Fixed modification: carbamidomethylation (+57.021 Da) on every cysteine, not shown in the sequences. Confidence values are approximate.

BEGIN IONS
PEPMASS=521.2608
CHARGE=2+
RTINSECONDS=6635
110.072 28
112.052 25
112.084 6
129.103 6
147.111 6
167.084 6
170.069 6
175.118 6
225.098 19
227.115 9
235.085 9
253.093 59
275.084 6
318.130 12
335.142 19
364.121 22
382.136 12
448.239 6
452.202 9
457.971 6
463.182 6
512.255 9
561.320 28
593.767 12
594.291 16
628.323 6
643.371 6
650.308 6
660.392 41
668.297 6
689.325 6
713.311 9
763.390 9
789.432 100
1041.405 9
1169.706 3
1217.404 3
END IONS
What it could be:
- DHEVLICR (99%)
Matched intensity: 65%
Backbone bonds with an ion: 5 of 7
Neutral mass: 1040.507 Da
Order taken from the database: D1-H2, I6-C7
Assigned peaks: y1 (175.118), y3 (448.239), y4 (561.320), y5 (660.392), y6 (789.432), b2 (253.093), b3 (382.136), b5 (594.291), y5-NH3 (643.371), b2-H2O (235.085), b3-H2O (364.121), a2 (225.098), parent-H2O++ (512.255), imm H (110.072)

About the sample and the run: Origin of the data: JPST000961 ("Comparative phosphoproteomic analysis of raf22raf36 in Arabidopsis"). The specimen is from Arabidopsis thaliana. Proteins were cut into peptides with trypsin. Instrument | TripleTOF 5600.